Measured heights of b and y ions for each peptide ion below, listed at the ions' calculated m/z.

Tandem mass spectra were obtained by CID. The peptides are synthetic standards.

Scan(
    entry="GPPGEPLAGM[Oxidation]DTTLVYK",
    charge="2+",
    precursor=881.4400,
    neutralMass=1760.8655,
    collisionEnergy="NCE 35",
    productMz=np.array([252.134, 309.156, 310.176, 409.245, 438.198, 522.258, 522.329, 535.251, 614.318, 623.376, 648.335, 662.844, 719.372, 724.424, 727.366, 755.877, 776.394, 804.403, 839.451, 852.929, 923.429, 986.486, 1038.456, 1043.508, 1114.545, 1139.504, 1227.629, 1240.551, 1324.682, 1353.635, 1452.704, 1453.724, 1510.746, 1607.799, 1615.767]),
    RelativeIntensity=np.array([1, 1, 6, 3, 28, 2, 2, 1, 1, 2, 9, 16, 19, 8, 1, 1, 3, 20, 3, 7, 2, 3, 6, 27, 16, 1, 3, 3, 100, 6, 15, 6, 7, 20, 3]),
    assignment=["b3", "b4", "y2", "y3", "b5", "y9 2+", "y4", "b6", "y11 2+", "y5", "b7", "y12 2+", "b8", "y6", "y13 2+", "y14 2+", "b9", "y15 2+", "y7", "y16 2+", "b10", "y8", "b11", "y9", "y10", "b12", "y11", "b13", "y12", "b14", "b15", "y13", "y14", "y15", "b16"]
)

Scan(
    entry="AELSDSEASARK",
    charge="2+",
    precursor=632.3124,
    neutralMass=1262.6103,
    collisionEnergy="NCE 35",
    productMz=np.array([201.087, 303.214, 314.171, 331.185, 374.251, 374.701, 401.203, 432.215, 461.283, 475.731, 516.230, 532.273, 532.320, 559.260, 596.794, 603.262, 661.363, 732.305, 748.395, 803.342, 863.422, 890.374, 950.454, 961.411, 1063.538, 1117.512, 1192.580]),
    RelativeIntensity=np.array([12, 2, 8, 6, 10, 10, 4, 1, 18, 21, 10, 100, 100, 1, 10, 4, 11, 4, 46, 3, 27, 1, 41, 1, 14, 8, 1]),
    assignment=["b2", "y2", "b3", "y6 2+", "y3", "y7 2+", "b4", "y8 2+", "y4", "y9 2+", "b5", "y10 2+", "y5", "b11 2+", "y11 2+", "b6", "y6", "b7", "y7", "b8", "y8", "b9", "y9", "b10", "y10", "b11", "y11"]
)

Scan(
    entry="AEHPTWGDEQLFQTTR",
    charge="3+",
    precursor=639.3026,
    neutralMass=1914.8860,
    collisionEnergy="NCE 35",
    productMz=np.array([189.111, 201.087, 218.103, 253.140, 276.167, 326.674, 338.146, 361.666, 377.214, 383.216, 390.177, 435.199, 447.246, 447.691, 505.273, 512.212, 536.246, 569.280, 576.241, 632.783, 652.341, 690.831, 706.318, 722.326, 741.355, 765.425, 770.347, 779.347, 789.881, 820.871, 871.394, 893.484, 894.374, 922.932, 1022.527, 1023.417, 1151.475, 1264.559, 1411.628]),
    RelativeIntensity=np.array([1, 4, 1, 2, 10, 9, 4, 4, 28, 9, 3, 3, 10, 10, 49, 16, 7, 9, 51, 24, 100, 4, 51, 5, 1, 36, 29, 6, 8, 18, 13, 13, 19, 3, 3, 8, 9, 5, 1]),
    assignment=["y3 2+", "b2", "b4 2+", "y4 2+", "y2", "y5 2+", "b3", "b6 2+", "y3", "y6 2+", "b7 2+", "b4", "y7 2+", "b8 2+", "y4", "b9 2+", "b5", "y9 2+", "b10 2+", "b11 2+", "y5", "y11 2+", "b12 2+", "b6", "y12 2+", "y6", "b13 2+", "b7", "y13 2+", "b14 2+", "b15 2+", "y7", "b8", "y15 2+", "y8", "b9", "b10", "b11", "b12"]
)

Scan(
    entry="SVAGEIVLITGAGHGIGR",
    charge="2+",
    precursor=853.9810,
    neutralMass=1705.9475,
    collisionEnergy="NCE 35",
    productMz=np.array([258.145, 315.166, 345.224, 402.246, 413.220, 444.209, 469.762, 526.304, 539.305, 557.293, 575.838, 596.326, 632.380, 653.362, 656.361, 667.363, 681.872, 696.902, 724.385, 725.412, 738.414, 760.931, 769.445, 810.465, 825.433, 882.529, 938.517, 983.577, 1040.599, 1051.601, 1111.636, 1150.669, 1168.657, 1263.753, 1305.716, 1362.738, 1392.796, 1449.817, 1475.822, 1520.854, 1532.843]),
    RelativeIntensity=np.array([1, 1, 2, 9, 1, 3, 1, 1, 36, 5, 2, 27, 4, 1, 6, 15, 1, 5, 66, 18, 1, 18, 7, 1, 100, 6, 66, 7, 1, 71, 4, 50, 2, 13, 10, 4, 1, 2, 11, 2, 2]),
    assignment=["b3", "b4", "y3", "y4", "y9 2+", "b5", "y10 2+", "y11 2+", "y5", "b6", "y12 2+", "y6", "y13 2+", "b14 2+", "b7", "y7", "b15 2+", "y14 2+", "y8", "y15 2+", "b16 2+", "y16 2+", "b8", "y17 2+", "y9", "b9", "y10", "b10", "b11", "y11", "b12", "y12", "b13", "y13", "b14", "b15", "y14", "y15", "b16", "y16", "b17"]
)

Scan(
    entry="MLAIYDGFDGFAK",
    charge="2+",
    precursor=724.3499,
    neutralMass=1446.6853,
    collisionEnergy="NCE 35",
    productMz=np.array([218.150, 245.132, 316.169, 365.218, 371.182, 422.240, 428.695, 429.253, 510.227, 537.267, 566.769, 592.316, 602.288, 658.830, 684.335, 707.343, 741.357, 764.365, 856.384, 911.433, 1019.447, 1026.460, 1083.482, 1132.531, 1203.568, 1230.550, 1301.587, 1316.652]),
    RelativeIntensity=np.array([1, 11, 30, 1, 1, 5, 1, 15, 1, 5, 1, 10, 5, 4, 3, 10, 19, 1, 31, 2, 100, 3, 1, 25, 40, 4, 3, 1]),
    assignment=["y2", "b2", "b3", "y3", "y7 2+", "y4", "y8 2+", "b4", "y9 2+", "y5", "y10 2+", "b5", "y11 2+", "y12 2+", "y6", "b6", "y7", "b7", "y8", "b8", "y9", "b9", "b10", "y10", "y11", "b11", "b12", "y12"]
)

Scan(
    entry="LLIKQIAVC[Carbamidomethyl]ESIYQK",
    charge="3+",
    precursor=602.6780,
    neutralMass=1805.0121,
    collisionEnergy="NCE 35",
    productMz=np.array([227.175, 275.171, 276.163, 340.259, 355.252, 384.200, 390.771, 438.235, 440.305, 464.216, 468.354, 513.750, 520.320, 549.268, 551.319, 584.842, 596.413, 605.810, 628.358, 638.351, 684.900, 709.497, 733.887, 766.431, 767.393, 780.534, 790.429, 830.461, 846.971, 879.603, 927.424, 1026.492, 1039.633, 1097.530, 1168.676, 1255.708, 1368.792]),
    RelativeIntensity=np.array([15, 6, 1, 6, 2, 5, 22, 37, 30, 43, 2, 57, 29, 20, 16, 40, 8, 1, 12, 51, 17, 24, 14, 26, 55, 61, 100, 62, 5, 41, 57, 21, 4, 1, 1, 1, 1]),
    assignment=["b2", "y2", "y4 2+", "b3", "b6 2+", "y6 2+", "b7 2+", "y3", "b8 2+", "y7 2+", "b4", "y8 2+", "b9 2+", "y9 2+", "y4", "b10 2+", "b5", "y10 2+", "b11 2+", "y5", "b12 2+", "b6", "y12 2+", "b13 2+", "y6", "b7", "y13 2+", "b14 2+", "y14 2+", "b8", "y7", "y8", "b9", "y9", "b10", "b11", "b12"]
)

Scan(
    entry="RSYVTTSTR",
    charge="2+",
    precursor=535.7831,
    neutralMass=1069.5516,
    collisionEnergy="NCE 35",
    productMz=np.array([175.119, 244.140, 276.167, 283.151, 304.164, 363.199, 407.204, 414.217, 448.727, 457.733, 464.246, 506.272, 565.294, 607.320, 664.362, 708.367, 795.400, 827.426, 896.447, 914.458]),
    RelativeIntensity=np.array([70, 9, 5, 2, 1, 9, 14, 7, 9, 13, 12, 67, 21, 15, 19, 31, 23, 35, 100, 95]),
    assignment=["y1", "b2", "y2", "y5 2+", "b5 2+", "y3", "b3", "y7 2+", "b8 2+", "y8 2+", "y4", "b4", "y5", "b5", "y6", "b6", "b7", "y7", "b8", "y8"]
)

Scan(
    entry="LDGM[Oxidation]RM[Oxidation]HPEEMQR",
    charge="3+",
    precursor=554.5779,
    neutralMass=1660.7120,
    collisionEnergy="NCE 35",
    productMz=np.array([175.119, 217.613, 229.118, 282.134, 286.140, 295.142, 303.178, 395.182, 433.175, 434.218, 437.189, 463.711, 537.229, 563.261, 589.276, 614.758, 615.279, 680.278, 688.797, 692.303, 717.308, 736.312, 744.307, 774.821, 789.356, 873.371, 1073.450, 1099.466, 1229.551]),
    RelativeIntensity=np.array([4, 2, 3, 1, 1, 1, 2, 100, 2, 9, 20, 6, 43, 21, 1, 4, 4, 3, 1, 14, 17, 3, 7, 5, 38, 41, 1, 1, 1]),
    assignment=["y1", "y3 2+", "b2", "y4 2+", "b3", "b5 2+", "y2", "y6 2+", "b4", "y3", "b7 2+", "y7 2+", "y8 2+", "y4", "b5", "b10 2+", "y9 2+", "b11 2+", "y10 2+", "y5", "y11 2+", "b6", "b12 2+", "y12 2+", "y6", "b7", "y8", "b9", "y9"]
)

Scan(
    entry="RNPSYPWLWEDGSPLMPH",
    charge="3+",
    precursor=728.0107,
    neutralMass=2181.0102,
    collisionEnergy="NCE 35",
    productMz=np.array([228.122, 249.131, 253.130, 271.151, 297.657, 309.653, 341.173, 358.180, 368.204, 384.170, 427.197, 451.219, 455.236, 491.719, 497.254, 507.761, 584.758, 594.307, 600.801, 618.299, 641.300, 665.322, 681.339, 715.352, 734.340, 738.360, 751.347, 782.866, 794.863, 843.389, 853.387, 864.398, 899.931, 901.432, 956.440, 965.451, 982.430, 1013.462, 1013.978, 1014.516, 1168.509, 1200.595, 1281.593, 1329.637, 1444.664, 1467.673, 1501.686, 1588.718]),
    RelativeIntensity=np.array([2, 1, 9, 5, 6, 2, 4, 2, 1, 24, 3, 5, 11, 7, 2, 35, 40, 65, 53, 35, 29, 70, 42, 12, 1, 6, 32, 30, 97, 3, 56, 4, 100, 28, 31, 74, 37, 74, 74, 53, 18, 10, 1, 1, 1, 1, 1, 1]),
    assignment=["b4 2+", "y4 2+", "y2", "b2", "y5 2+", "b5 2+", "y6 2+", "b6 2+", "b3", "y3", "y8 2+", "b7 2+", "b4", "y9 2+", "y4", "b8 2+", "y10 2+", "y5", "b9 2+", "b5", "y11 2+", "b10 2+", "y6", "b6", "y12 2+", "y7", "b12 2+", "y13 2+", "b13 2+", "b14 2+", "y8", "y14 2+", "b15 2+", "b7", "y16 2+", "b16 2+", "y9", "y17 2+", "b17 2+", "b8", "y10", "b9", "y11", "b10", "b11", "y12", "b12", "b13"]
)

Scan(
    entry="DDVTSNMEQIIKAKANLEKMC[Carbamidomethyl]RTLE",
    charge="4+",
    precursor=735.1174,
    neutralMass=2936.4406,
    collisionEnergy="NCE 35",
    productMz=np.array([231.061, 261.145, 313.158, 330.130, 356.172, 362.192, 393.867, 405.186, 431.177, 431.881, 469.233, 498.259, 518.209, 518.293, 525.268, 533.755, 548.947, 564.636, 586.961, 590.297, 602.331, 632.252, 640.025, 647.318, 678.324, 682.711, 682.837, 687.832, 710.368, 723.351, 725.726, 746.884, 763.293, 769.406, 782.403, 787.398, 809.364, 822.917, 836.431, 846.450, 879.938, 892.335, 903.136, 930.803, 936.480, 937.459, 941.478, 959.534, 1001.002, 1020.394, 1023.564, 1065.049, 1066.502, 1088.085, 1130.569, 1133.478, 1153.605, 1179.586, 1210.585, 1210.627, 1246.562, 1254.143, 1288.635, 1293.629, 1304.666, 1364.666, 1374.657, 1411.714, 1445.694, 1492.761, 1563.798]),
    RelativeIntensity=np.array([4, 1, 1, 9, 1, 1, 1, 1, 11, 2, 2, 1, 2, 2, 1, 1, 1, 3, 1, 1, 3, 1, 4, 2, 100, 9, 9, 2, 1, 3, 13, 3, 1, 19, 6, 3, 6, 1, 2, 4, 1, 4, 63, 2, 1, 3, 2, 2, 1, 1, 3, 2, 2, 3, 1, 1, 1, 1, 1, 1, 1, 1, 1, 1, 1, 1, 1, 1, 1, 1, 1]),
    assignment=["b2", "y2", "y7 3+", "b3", "y8 3+", "y3", "y9 3+", "y6 2+", "b4", "y10 3+", "y7 2+", "y12 3+", "b5", "y4", "b14 3+", "y8 2+", "b15 3+", "y14 3+", "b16 3+", "y9 2+", "y15 3+", "b6", "y16 3+", "y10 2+", "y5", "y17 3+", "y11 2+", "b12 2+", "b19 3+", "b13 2+", "y18 3+", "y12 2+", "b7", "y19 3+", "y13 2+", "b14 2+", "y6", "b15 2+", "y21 3+", "y14 2+", "b16 2+", "b8", "y23 3+", "b24 3+", "b17 2+", "y7", "y24 3+", "y16 2+", "b18 2+", "b9", "y17 2+", "b19 2+", "y8", "y18 2+", "b20 2+", "b10", "y19 2+", "y9", "b21 2+", "y20 2+", "b11", "y21 2+", "b22 2+", "y10", "y22 2+", "y11", "b12", "y24 2+", "b13", "y12", "y13"]
)

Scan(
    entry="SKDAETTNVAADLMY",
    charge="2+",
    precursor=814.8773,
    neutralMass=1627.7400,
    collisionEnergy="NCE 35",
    productMz=np.array([313.122, 331.161, 367.172, 402.198, 424.193, 426.206, 473.727, 509.246, 531.241, 541.233, 544.765, 602.278, 612.270, 632.289, 658.820, 683.307, 724.340, 733.336, 771.361, 782.375, 847.379, 896.418, 946.448, 997.466, 1017.485, 1088.522, 1098.514, 1203.549, 1227.556, 1298.593, 1316.633, 1413.620, 1447.673]),
    RelativeIntensity=np.array([16, 1, 1, 2, 1, 8, 1, 1, 13, 5, 1, 13, 5, 13, 40, 29, 100, 12, 2, 9, 8, 6, 73, 5, 29, 28, 9, 18, 3, 3, 46, 2, 3]),
    assignment=["y2", "b3", "b7 2+", "b4", "b8 2+", "y3", "b9 2+", "b10 2+", "b5", "y4", "b11 2+", "b12 2+", "y5", "b6", "b13 2+", "y6", "b14 2+", "b7", "y14 2+", "y7", "b8", "y8", "b9", "y9", "b10", "b11", "y10", "b12", "y11", "y12", "b13", "y13", "b14"]
)

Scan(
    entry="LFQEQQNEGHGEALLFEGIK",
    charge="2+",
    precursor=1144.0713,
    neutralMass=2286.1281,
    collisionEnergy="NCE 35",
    productMz=np.array([317.218, 389.218, 446.261, 518.261, 593.329, 606.276, 607.332, 634.786, 635.843, 646.320, 699.308, 700.364, 706.413, 734.826, 757.386, 774.378, 791.368, 819.497, 821.415, 847.910, 885.444, 888.421, 890.535, 921.444, 949.966, 985.966, 1013.995, 1014.477, 1017.464, 1019.577, 1071.019, 1074.485, 1076.599, 1087.529, 1211.544, 1213.658, 1268.565, 1270.679, 1397.608, 1399.722, 1468.645, 1513.765, 1581.729, 1641.823, 1694.813, 1769.882, 1841.882, 1898.924, 1970.924]),
    RelativeIntensity=np.array([1, 4, 16, 4, 43, 1, 1, 1, 1, 8, 2, 2, 37, 4, 9, 8, 9, 24, 4, 6, 12, 7, 37, 8, 17, 2, 30, 30, 17, 15, 6, 7, 100, 9, 56, 38, 11, 81, 30, 32, 28, 39, 40, 14, 42, 5, 17, 4, 17]),
    assignment=["y3", "b3", "y4", "b4", "y5", "b10 2+", "y11 2+", "b11 2+", "y12 2+", "b5", "b12 2+", "y13 2+", "y6", "b13 2+", "y14 2+", "b6", "b14 2+", "y7", "y15 2+", "b15 2+", "y16 2+", "b7", "y8", "b16 2+", "y17 2+", "b17 2+", "y18 2+", "b18 2+", "b8", "y9", "b19 2+", "b9", "y10", "y19 2+", "b10", "y11", "b11", "y12", "b12", "y13", "b13", "y14", "b14", "y15", "b15", "y16", "b16", "y17", "b17"]
)

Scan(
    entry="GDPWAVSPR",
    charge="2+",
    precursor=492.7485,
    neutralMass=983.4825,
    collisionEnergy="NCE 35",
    productMz=np.array([173.056, 175.119, 270.108, 272.172, 359.204, 406.724, 456.188, 458.272, 464.238, 527.225, 529.309, 626.293, 713.325, 715.389, 810.378, 812.441]),
    RelativeIntensity=np.array([1, 1, 1, 4, 24, 100, 4, 12, 1, 12, 7, 23, 4, 2, 1, 2]),
    assignment=["b2", "y1", "b3", "y2", "y3", "y7 2+", "b4", "y4", "y8 2+", "b5", "y5", "b6", "b7", "y6", "b8", "y7"]
)

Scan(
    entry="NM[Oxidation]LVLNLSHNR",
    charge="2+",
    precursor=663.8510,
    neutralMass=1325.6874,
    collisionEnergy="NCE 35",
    productMz=np.array([262.086, 289.162, 370.694, 375.170, 426.221, 427.236, 474.238, 476.770, 513.253, 519.774, 533.312, 587.322, 606.830, 626.337, 701.365, 740.380, 814.449, 853.464, 901.481, 952.532, 1038.540, 1065.616, 1152.583]),
    RelativeIntensity=np.array([27, 19, 5, 42, 20, 6, 27, 6, 43, 6, 25, 15, 44, 32, 6, 55, 13, 100, 4, 55, 16, 34, 9]),
    assignment=["b2", "y2", "y6 2+", "b3", "y3", "y7 2+", "b4", "y8 2+", "y4", "b9 2+", "y9 2+", "b5", "y10 2+", "y5", "b6", "y6", "b7", "y7", "b8", "y8", "b9", "y9", "b10"]
)